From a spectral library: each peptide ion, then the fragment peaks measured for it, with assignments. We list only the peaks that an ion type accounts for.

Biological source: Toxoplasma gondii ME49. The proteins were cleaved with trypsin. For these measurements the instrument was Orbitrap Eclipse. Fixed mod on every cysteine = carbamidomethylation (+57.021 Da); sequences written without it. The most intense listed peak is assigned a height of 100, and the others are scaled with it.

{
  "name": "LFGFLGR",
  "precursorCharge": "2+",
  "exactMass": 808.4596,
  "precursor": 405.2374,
  "mz": [86.096,112.087,120.081,158.092,171.113,175.119,177.102,205.097,215.114,232.140,233.165,261.160,318.181,328.198,345.225,352.166,475.266,492.292,532.288,549.314,679.354,696.381],
  "intensity": [63.7,2.0,66.7,4.8,1.1,10.8,4.3,7.6,5.5,4.6,36.2,4.9,4.6,7.1,6.9,3.9,1.3,7.8,3.5,100.0,1.7,43.9],
  "ion": ["immonium L/I","immonium R-NH3","immonium F","y1-NH3+","int(LG)","y1+","int(FG-CO)","int(FG)","y2-NH3+","y2+","a2+","b2+","b3+","y3-NH3+","y3+","int(FGF)","y4-NH3+","y4+","y5-NH3+","y5+","y6-NH3+","y6+"]
}
Chance of being right: 99%

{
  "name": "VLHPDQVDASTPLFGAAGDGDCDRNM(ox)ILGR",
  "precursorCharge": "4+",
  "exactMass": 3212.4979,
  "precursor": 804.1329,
  "mz": [110.070,120.080,183.148,211.143,350.218,452.730,543.777,573.283,575.776,629.801,661.800,684.319,690.355,715.825,747.824,751.344,783.343,786.862,789.420,815.374,818.862,847.372,888.907,904.452,920.906,945.449,975.489,977.449,993.975,1025.975,1044.509,1062.520,1145.558,1163.569,1373.701],
  "intensity": [7.6,11.3,30.9,20.6,17.3,10.4,10.0,9.6,14.5,26.9,40.4,22.0,15.8,20.7,42.8,19.4,39.5,13.7,17.5,64.4,24.5,99.6,57.9,23.1,100.0,14.9,28.9,23.1,58.9,72.2,30.6,14.1,38.2,28.1,8.1],
  "ion": ["immonium H","immonium F","int(PL-CO)","int(PL)","b3+","b8++","y9-CH4SO++","b11-H2O++","y9++","y11-CH4SO++","y11++","y19+++","b6+","y13-CH4SO++","y13++","y14-CH4SO++","y14++","y15-CH4SO++","b7+","y16-CH4SO++","y15++","y16++","y17-CH4SO++","b8+","y17++","y18-CH4SO++","b9+","y18++","y19-CH4SO++","y19++","b10-H2O+","b10+","b11-H2O+","b11+","b13+"]
}
Chance of being right: 99%

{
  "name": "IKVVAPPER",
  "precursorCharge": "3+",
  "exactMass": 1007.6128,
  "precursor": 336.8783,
  "mz": [84.044,84.081,86.096,158.092,171.149,175.119,199.108,199.144,227.103,242.186,249.637,304.162,384.187,398.276,401.214,498.266],
  "intensity": [5.8,40.0,100.0,9.9,6.0,71.7,8.0,5.6,10.5,7.8,8.2,8.2,15.2,7.0,80.0,25.8],
  "ion": ["immonium E-H2O","immonium K-NH3","immonium L/I","y1-NH3+","int(VV-CO)","y1+","int(PE-CO)","int(VV)","int(PE)","b2+","y4++","y2+","y3-NH3+","int(KVVA)","y3+","y4+"]
}
Chance of being right: 99%

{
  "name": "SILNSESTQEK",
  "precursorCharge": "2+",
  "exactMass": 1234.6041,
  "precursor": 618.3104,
  "mz": [86.096,129.102,147.113,173.128,201.123,228.134,276.156,314.208,387.186,505.262,509.246,592.295,609.305,721.337,790.357,808.368,904.400,905.382,922.409,1017.481,1018.467,1035.494],
  "intensity": [14.5,4.5,5.4,100.0,49.2,11.8,5.2,5.6,4.3,9.3,7.9,23.3,5.0,17.1,5.3,53.6,7.5,15.5,78.0,6.4,15.2,83.0],
  "ion": ["immonium L/I","y1-H2O+","y1+","a2+","b2+","int(LN)","y2+","b3+","y3-NH3+","y4+","y9-H2O++","y5+","parent-H2O++","y6+","y7-H2O+","y7+","y8-H2O+","y8-NH3+","y8+","y9-H2O+","y9-NH3+","y9+"]
}
Chance of being right: 99%

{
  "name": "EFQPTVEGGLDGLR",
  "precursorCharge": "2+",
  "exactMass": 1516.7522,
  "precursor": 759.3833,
  "mz": [101.070,120.080,175.118,199.107,249.123,259.107,330.168,345.225,387.171,557.301,612.326,687.379,816.420,915.487,1016.536,1113.589],
  "intensity": [12.7,10.3,7.3,5.4,8.6,11.5,7.3,13.2,6.1,11.7,11.3,16.3,24.4,9.1,9.7,100.0],
  "ion": ["immonium Q","immonium F","y1+","int(PT)","a2+","b2-H2O+","int(TVE)","y3+","b3-H2O+","y11++","y12-H2O++","y7+","y8+","y9+","y10+","y11+"]
}
Chance of being right: 99%